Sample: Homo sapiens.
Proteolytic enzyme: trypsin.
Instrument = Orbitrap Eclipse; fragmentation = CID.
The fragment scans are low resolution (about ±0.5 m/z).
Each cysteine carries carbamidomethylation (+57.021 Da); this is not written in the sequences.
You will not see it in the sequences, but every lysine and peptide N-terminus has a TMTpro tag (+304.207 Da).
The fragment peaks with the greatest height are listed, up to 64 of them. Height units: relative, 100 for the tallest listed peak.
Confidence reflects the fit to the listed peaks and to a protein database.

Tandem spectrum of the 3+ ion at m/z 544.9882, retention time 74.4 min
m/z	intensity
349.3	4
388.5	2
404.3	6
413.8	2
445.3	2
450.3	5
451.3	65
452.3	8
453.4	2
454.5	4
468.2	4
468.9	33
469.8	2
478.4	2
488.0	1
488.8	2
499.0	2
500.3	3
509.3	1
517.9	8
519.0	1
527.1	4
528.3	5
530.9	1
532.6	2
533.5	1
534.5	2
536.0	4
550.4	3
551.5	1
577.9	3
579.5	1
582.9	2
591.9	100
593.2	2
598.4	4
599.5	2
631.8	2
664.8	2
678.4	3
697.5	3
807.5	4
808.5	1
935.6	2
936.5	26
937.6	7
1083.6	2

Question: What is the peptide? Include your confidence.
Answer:
1. YPLEEFVK (very strong)

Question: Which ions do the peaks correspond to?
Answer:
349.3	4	y3++
388.5	2	n/a
404.3	6	b4++
413.8	2	y4++
445.3	2	n/a
450.3	5	n/a
451.3	65	y1
452.3	8	y1 iso1
453.4	2	n/a
454.5	4	n/a
468.2	4	b1
468.9	33	b5++
469.8	2	n/a
478.4	2	n/a
488.0	1	n/a
488.8	2	n/a
499.0	2	n/a
500.3	3	n/a
509.3	1	n/a
517.9	8	n/a
519.0	1	n/a
527.1	4	n/a
528.3	5	n/a
530.9	1	n/a
532.6	2	n/a
533.5	1	n/a
534.5	2	n/a
536.0	4	n/a
550.4	3	y2
551.5	1	y2 iso1
577.9	3	n/a
579.5	1	n/a
582.9	2	n/a
591.9	100	b7++
593.2	2	n/a
598.4	4	n/a
599.5	2	n/a
631.8	2	n/a
664.8	2	n/a
678.4	3	b3
697.5	3	y3
807.5	4	b4
808.5	1	b4 iso1
935.6	2	n/a
936.5	26	b5
937.6	7	n/a
1083.6	2	b6